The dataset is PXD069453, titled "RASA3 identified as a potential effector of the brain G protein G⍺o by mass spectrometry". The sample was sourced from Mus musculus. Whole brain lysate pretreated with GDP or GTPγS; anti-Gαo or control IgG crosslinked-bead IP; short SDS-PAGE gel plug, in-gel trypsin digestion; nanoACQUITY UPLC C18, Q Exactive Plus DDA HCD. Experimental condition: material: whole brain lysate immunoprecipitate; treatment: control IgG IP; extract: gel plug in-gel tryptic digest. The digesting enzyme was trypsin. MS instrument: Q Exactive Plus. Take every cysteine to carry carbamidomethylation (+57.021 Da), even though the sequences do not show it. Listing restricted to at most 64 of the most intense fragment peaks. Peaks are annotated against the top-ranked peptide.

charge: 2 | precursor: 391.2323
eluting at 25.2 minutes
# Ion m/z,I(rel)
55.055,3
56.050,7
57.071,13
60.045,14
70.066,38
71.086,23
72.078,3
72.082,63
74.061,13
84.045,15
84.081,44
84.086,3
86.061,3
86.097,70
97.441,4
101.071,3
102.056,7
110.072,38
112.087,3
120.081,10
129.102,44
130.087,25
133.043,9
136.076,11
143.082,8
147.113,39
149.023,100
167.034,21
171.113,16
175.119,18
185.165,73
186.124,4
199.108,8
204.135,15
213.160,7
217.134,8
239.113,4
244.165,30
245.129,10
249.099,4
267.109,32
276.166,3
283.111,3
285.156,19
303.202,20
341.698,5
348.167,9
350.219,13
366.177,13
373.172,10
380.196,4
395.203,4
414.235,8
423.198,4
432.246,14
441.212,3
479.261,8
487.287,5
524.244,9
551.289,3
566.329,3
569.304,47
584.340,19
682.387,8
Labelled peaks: 147.11 [y1 +K], 204.14 [y2 +G], 303.20 [y3 +V], 432.25 [y4 +E], 569.30 [y5 +H], 285.16 [y5++], 682.39 [y6 +I], 341.70 [y6++], 213.16 [b2 +VI], 350.22 [b3 +H], 479.26 [b4 +E], 129.10 [y1-H2O], 130.09 [y1-NH3], 186.12 [y2-H2O], 414.24 [y4-H2O], 551.29 [y5-H2O], 185.17 [a2], 239.11 [internal HE-CO], 249.10 [internal HE-H2O], 267.11 [internal HE], 348.17 [internal HEV-H2O], 366.18 [internal HEV], 380.20 [internal IHE], 423.20 [internal HEVG], 72.08 [imm(V)], 84.05 [imm(E-H2O)], 84.08 [imm(K-NH3)], 86.10 [imm(L/I)], 102.06 [imm(E)], 110.07 [imm(H)]
Sequence: VIHEVGK (0.99)
PTMs: none | Formula: C35H60N10O10 | Theoretical neutral mass: 780.4494 Da | Error: +0.8 ppm | Matched intensity: 60% | Cleavages seen: 6 of 6 | Organism: Mus musculus | Precursor neutral mass: 780.450 Da